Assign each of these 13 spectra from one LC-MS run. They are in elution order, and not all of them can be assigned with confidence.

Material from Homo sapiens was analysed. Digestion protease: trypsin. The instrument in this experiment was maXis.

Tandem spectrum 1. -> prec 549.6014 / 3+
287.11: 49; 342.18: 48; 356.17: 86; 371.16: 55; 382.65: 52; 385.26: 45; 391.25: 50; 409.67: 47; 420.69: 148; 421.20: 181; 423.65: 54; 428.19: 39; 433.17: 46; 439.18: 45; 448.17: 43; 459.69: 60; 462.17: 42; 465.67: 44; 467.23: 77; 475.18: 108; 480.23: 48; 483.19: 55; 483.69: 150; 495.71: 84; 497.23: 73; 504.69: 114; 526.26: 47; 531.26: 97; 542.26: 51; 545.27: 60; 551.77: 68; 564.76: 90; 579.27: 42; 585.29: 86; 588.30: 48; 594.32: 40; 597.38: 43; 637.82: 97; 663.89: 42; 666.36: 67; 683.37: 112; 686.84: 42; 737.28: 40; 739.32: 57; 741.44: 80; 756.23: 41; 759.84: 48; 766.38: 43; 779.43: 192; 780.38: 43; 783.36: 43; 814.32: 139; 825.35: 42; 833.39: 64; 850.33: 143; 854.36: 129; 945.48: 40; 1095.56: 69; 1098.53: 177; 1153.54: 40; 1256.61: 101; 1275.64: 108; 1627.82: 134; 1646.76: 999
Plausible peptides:
1. DEAGGKSGEKPK(cm)EEK - doubtful
2. DEAGGKSGEK(cm)PKEEK - doubtful
The peaks do not settle the modification site.
Fragment ions (first sequence): {"480.23": "b10^2", "545.27": "y9^2", "637.82": "y11^2", "666.36": "y12^2", "766.38": "y14^2", "814.32": "b9-17", "945.48": "y7"}

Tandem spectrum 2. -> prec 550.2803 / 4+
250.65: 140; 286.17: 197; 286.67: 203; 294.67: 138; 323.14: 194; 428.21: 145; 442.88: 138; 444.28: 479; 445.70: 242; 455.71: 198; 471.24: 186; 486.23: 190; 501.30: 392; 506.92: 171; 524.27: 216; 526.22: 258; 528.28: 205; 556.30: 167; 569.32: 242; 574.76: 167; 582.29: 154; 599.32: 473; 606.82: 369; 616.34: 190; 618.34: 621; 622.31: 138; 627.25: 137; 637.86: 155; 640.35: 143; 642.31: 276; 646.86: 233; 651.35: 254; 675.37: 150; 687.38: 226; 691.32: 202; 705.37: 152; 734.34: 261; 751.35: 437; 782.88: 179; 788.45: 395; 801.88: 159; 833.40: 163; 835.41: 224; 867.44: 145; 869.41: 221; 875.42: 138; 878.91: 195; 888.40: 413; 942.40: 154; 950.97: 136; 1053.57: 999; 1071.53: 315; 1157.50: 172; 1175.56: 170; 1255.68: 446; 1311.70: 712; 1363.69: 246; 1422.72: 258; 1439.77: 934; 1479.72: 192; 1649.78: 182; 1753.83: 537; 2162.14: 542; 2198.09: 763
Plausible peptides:
1. HKVYAC(cam)EVTH(cam)QGLSSPVTK - doubtful
2. HKVYAC(cam)E(cam)VTHQGLSSPVTK - doubtful
The peaks do not settle the modification site.
Fragment ions (first sequence): {"444.28": "y4", "599.32": "b5", "618.34": "y6", "646.86": "y12-18^2", "734.34": "b12^2", "788.45": "y8", "869.41": "b15-17^2", "888.40": "b7", "1422.72": "y13-17", "1649.78": "b14-18", "2198.09": "precursor"}

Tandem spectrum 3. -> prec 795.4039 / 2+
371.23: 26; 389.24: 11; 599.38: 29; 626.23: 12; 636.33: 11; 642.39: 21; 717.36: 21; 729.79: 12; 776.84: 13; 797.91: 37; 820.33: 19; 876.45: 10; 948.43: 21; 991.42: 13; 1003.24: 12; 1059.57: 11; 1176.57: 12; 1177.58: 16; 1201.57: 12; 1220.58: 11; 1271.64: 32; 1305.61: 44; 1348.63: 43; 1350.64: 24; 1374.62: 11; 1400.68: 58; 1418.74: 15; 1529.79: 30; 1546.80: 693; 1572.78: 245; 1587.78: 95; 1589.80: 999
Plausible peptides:
1. LKEC(cam)C(cam)DK(cam)PLLEK - doubtful
2. LKEC(cam)C(cam)D(cam)KPLLEK - doubtful
The peaks do not settle the modification site.
Fragment ions (first sequence): {"371.23": "b3", "389.24": "y3", "599.38": "y5", "991.42": "b7", "1059.57": "y8", "1201.57": "b9", "1348.63": "y10", "1589.80": "precursor"}

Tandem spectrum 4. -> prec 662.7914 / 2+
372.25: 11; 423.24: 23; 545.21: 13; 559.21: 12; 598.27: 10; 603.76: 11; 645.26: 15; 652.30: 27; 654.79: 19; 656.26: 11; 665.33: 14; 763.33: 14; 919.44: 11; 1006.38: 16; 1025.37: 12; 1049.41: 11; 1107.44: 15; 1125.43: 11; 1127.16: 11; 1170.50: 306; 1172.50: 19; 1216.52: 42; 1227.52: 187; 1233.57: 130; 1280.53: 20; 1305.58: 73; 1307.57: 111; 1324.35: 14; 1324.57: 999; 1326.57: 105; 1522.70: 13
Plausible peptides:
1. HFMEQASFD(cam)R - doubtful
Fragment ions: {"545.21": "b4", "652.30": "y5", "656.26": "b5-17", "763.33": "y6-17", "1170.50": "y9-17", "1324.57": "precursor"}

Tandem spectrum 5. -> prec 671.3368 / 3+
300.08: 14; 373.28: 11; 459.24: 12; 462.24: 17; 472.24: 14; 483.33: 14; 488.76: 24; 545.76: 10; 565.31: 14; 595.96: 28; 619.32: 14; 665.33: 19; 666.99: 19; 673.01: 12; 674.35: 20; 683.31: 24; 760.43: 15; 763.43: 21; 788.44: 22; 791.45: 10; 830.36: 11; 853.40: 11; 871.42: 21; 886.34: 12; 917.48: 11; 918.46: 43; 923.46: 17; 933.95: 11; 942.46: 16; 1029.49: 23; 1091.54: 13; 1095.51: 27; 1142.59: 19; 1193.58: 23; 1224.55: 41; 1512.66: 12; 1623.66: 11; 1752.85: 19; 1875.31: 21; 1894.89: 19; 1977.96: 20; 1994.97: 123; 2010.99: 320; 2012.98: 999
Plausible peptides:
1. QLKE(-h2o)HAVEGDC(cam)DFQLLK - doubtful
Fragment ions: {"373.28": "y3", "459.24": "b8^2", "462.24": "y7^2", "483.33": "y4-18", "665.33": "precursor-18^3", "763.43": "y6", "788.44": "b7", "917.48": "b8", "923.46": "y7", "933.95": "y16-17^2", "942.46": "y16^2", "1095.51": "y9", "1224.55": "y10", "1752.85": "y15-18"}

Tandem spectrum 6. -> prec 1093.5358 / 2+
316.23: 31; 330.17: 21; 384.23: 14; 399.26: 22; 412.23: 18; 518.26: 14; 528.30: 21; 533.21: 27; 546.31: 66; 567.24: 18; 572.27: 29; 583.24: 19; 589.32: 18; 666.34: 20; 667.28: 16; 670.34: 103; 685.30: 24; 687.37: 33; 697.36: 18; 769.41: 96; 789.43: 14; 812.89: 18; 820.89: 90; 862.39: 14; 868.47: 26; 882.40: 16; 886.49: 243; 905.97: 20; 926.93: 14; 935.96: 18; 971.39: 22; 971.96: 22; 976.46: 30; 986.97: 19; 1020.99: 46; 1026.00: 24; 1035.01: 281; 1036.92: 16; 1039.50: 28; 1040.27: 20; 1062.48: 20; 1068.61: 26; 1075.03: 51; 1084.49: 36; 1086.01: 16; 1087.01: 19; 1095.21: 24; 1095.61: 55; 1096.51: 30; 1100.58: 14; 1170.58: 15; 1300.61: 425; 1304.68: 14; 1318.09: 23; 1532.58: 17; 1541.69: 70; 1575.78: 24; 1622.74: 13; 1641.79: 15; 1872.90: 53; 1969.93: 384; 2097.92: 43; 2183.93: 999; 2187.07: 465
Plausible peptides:
1. VTTVASHTSDSDVPSGVTEVVV - fairly confident
Fragment ions: {"316.23": "y3", "330.17": "internal VTE", "528.30": "y5-18", "546.31": "y5", "789.43": "y8", "820.89": "b17^2", "868.47": "y9-18", "886.49": "y9", "926.93": "b19-18^2", "976.46": "b20-18^2", "1026.00": "b21-18^2", "1035.01": "b21^2", "1100.58": "y11", "1300.61": "b13", "1541.69": "b16", "1622.74": "b17-18", "1969.93": "b20"}

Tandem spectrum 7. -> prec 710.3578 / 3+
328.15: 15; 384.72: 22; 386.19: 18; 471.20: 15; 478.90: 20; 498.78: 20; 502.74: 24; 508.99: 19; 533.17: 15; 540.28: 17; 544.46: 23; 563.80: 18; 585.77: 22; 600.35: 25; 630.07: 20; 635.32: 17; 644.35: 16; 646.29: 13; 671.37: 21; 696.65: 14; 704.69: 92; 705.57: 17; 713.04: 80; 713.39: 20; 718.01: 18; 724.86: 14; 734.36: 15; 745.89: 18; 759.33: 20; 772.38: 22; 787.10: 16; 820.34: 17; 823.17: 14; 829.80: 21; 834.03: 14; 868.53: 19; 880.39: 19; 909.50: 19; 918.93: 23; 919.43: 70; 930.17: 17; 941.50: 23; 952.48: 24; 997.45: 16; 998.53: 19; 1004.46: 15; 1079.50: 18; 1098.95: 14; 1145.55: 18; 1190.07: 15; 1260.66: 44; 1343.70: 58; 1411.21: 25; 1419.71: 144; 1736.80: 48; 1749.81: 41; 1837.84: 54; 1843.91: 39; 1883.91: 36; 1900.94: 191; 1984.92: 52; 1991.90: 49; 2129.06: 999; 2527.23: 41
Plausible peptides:
1. LDGTRKPVEEYANC(cam)HLAR - leaning
Fragment ions: {"384.72": "b7^2", "498.78": "b9^2", "502.74": "y8^2", "1004.46": "y8", "1843.91": "y15", "1883.91": "b16", "1900.94": "y16", "2129.06": "precursor"}

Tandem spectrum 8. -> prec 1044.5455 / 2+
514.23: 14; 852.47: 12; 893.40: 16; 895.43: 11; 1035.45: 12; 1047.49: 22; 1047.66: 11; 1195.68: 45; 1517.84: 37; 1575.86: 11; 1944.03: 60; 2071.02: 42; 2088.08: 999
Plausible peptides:
1. GSP(ox)GAQGPPGAP(ox)GPLGIAGITGAR - doubtful
2. GSP(ox)GAQGPPGAPGP(ox)LGIAGITGAR - doubtful
The peaks do not settle the modification site.
Fragment ions (first sequence): {"514.23": "b6", "893.40": "b11", "1195.68": "y13", "1517.84": "y17", "1944.03": "y22", "2088.08": "precursor"}

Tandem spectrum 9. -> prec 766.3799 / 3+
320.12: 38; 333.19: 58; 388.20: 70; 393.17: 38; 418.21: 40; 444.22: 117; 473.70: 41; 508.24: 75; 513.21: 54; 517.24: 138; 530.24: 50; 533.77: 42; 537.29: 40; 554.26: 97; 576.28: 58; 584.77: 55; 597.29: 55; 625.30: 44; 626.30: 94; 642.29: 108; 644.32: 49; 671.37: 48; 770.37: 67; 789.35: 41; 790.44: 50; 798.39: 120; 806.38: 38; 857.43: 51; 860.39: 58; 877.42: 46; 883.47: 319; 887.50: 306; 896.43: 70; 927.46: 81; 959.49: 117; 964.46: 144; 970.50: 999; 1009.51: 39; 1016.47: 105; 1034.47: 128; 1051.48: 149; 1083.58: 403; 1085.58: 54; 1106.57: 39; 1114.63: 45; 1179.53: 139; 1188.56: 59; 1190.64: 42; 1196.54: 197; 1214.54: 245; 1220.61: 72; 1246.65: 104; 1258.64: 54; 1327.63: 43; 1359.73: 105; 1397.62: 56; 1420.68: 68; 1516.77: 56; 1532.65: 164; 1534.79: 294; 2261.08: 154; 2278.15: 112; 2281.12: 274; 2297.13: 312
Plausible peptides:
1. QSNNKYAASSYLSLT(-h2o)PEQWK - tentative
2. QSNNKYAASSYLSLTPE(-h2o)QWK - doubtful
The peaks do not settle the modification site.
Fragment ions (first sequence): {"333.19": "y2", "444.22": "y3-17", "517.24": "b10-18^2", "554.26": "b5-18", "770.37": "y6", "789.35": "b7-17", "806.38": "b7", "860.39": "b8-17", "877.42": "b8", "883.47": "y7", "927.46": "y16^2", "964.46": "b9", "970.50": "y8", "1034.47": "b10-17", "1051.48": "b10", "1083.58": "y9", "1196.54": "b11-18", "1214.54": "b11", "1246.65": "y10", "1327.63": "b12", "1397.62": "b13-17", "2297.13": "precursor"}

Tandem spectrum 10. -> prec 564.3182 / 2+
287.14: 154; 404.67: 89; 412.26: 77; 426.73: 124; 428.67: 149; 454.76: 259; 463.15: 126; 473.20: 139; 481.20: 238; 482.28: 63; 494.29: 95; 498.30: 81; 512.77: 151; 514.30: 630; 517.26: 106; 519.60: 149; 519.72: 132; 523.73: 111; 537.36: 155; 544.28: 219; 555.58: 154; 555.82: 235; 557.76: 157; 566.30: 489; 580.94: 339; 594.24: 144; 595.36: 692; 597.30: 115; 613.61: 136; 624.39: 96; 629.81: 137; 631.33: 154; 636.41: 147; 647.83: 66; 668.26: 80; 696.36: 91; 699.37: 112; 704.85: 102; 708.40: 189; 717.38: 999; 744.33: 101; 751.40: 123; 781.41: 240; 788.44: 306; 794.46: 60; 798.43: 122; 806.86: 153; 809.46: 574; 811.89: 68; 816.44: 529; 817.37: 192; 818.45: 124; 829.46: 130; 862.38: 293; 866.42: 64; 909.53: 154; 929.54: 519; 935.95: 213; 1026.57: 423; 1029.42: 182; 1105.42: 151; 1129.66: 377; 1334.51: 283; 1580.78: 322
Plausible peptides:
1. TPLVSLDTPGK - confident
Fragment ions: {"498.30": "b5", "517.26": "y5", "555.82": "precursor-17^2", "699.37": "y7-18", "708.40": "b7-18", "717.38": "y7", "798.43": "y8-18", "809.46": "b8-18", "816.44": "y8", "929.54": "y9", "1026.57": "y10"}

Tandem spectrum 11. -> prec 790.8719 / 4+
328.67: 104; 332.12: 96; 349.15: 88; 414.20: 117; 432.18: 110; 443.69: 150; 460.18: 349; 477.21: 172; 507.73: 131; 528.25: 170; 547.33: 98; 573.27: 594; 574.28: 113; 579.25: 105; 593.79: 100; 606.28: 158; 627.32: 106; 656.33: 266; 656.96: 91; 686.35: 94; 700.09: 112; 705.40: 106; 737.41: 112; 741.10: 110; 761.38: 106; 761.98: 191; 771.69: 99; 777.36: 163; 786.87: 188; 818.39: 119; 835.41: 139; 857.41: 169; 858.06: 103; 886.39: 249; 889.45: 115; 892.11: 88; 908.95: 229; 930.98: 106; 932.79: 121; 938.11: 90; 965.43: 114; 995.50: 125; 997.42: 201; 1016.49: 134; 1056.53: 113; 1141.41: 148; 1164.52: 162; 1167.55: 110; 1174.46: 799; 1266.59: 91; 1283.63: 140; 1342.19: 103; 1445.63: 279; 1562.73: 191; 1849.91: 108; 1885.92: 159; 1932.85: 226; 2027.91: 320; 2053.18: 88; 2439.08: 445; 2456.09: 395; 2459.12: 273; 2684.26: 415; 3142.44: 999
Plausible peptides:
1. QGYQLIEGNQVLHSFTAVC(cam)QDDGTWHR picked at isotope +1 - leaning
2. QGYQLIEGN(deam)QVLHSFTAVC(cam)QDDGTWHR - doubtful
Fragment ions (first sequence): {"328.67": "y5^2", "332.12": "b3-17", "349.15": "b3", "414.20": "internal IEGN", "443.69": "y7^2", "460.18": "b4-17", "477.21": "b4", "507.73": "y8^2", "573.27": "b5-17", "606.28": "y15^3", "656.33": "y5", "686.35": "b6-17", "857.41": "y22^3", "886.39": "y7", "889.45": "b8", "965.43": "y16^2", "997.42": "y8-17", "1164.52": "y20^2", "1174.46": "y9", "1445.63": "y12", "2439.08": "y21-18"}

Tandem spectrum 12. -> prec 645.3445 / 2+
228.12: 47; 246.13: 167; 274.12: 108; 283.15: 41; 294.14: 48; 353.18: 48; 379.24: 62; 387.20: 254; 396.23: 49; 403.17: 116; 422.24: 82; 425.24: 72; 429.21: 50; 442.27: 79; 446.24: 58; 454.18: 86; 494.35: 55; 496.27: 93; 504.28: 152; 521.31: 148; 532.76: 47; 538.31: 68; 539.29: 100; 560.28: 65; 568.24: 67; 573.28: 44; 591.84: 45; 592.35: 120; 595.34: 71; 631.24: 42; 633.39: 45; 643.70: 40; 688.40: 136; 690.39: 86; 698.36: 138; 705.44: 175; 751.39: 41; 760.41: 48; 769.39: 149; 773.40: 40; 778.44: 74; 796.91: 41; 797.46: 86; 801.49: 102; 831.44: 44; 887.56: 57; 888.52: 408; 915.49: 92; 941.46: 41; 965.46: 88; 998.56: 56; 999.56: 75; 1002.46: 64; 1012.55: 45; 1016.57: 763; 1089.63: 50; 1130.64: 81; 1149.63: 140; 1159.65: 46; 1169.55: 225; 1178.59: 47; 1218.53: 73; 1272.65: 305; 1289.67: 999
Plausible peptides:
1. C(cam)IES(-h2o)LIAVFQK - leaning
2. C(cam)IE(-h2o)SLIAVFQK - doubtful
The peaks do not settle the modification site.
Fragment ions (first sequence): {"246.13": "a2", "274.12": "b2", "403.17": "b3", "422.24": "y3", "425.24": "internal IES(-h2o)L", "454.18": "b4-18", "504.28": "y4-17", "521.31": "y4", "592.35": "y5", "688.40": "y6-17", "698.36": "b6", "705.44": "y6", "751.39": "b7-18", "769.39": "b7", "801.49": "y7-17", "998.56": "y9-18", "999.56": "y9-17", "1016.57": "y9"}

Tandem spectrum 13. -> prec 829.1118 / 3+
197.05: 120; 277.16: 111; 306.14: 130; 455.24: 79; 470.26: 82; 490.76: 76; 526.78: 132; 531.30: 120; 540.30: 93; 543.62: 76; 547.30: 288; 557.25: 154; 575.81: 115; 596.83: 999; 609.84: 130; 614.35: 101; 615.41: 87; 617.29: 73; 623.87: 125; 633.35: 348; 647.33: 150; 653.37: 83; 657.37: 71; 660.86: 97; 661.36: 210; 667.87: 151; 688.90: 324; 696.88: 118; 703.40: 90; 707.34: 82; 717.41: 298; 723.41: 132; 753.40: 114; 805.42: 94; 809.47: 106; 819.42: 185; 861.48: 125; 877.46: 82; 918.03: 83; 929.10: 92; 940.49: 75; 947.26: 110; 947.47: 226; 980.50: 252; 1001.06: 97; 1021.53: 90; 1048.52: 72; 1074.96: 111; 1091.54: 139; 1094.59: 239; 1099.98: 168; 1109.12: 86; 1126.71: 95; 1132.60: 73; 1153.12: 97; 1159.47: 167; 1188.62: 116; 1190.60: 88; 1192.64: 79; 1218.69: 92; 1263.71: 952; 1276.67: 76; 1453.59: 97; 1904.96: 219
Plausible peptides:
1. LHLETDSLALVALGALDTALYAAGS - fairly confident
Fragment ions: {"306.14": "internal YAA", "455.24": "b8^2", "490.76": "b9^2", "547.30": "b10^2", "596.83": "b11^2", "688.90": "b13^2", "717.41": "b14^2", "809.47": "b16^2", "980.50": "b9", "1091.54": "y12-18", "1153.12": "b23-18^2", "1192.64": "b11", "1263.71": "b12"}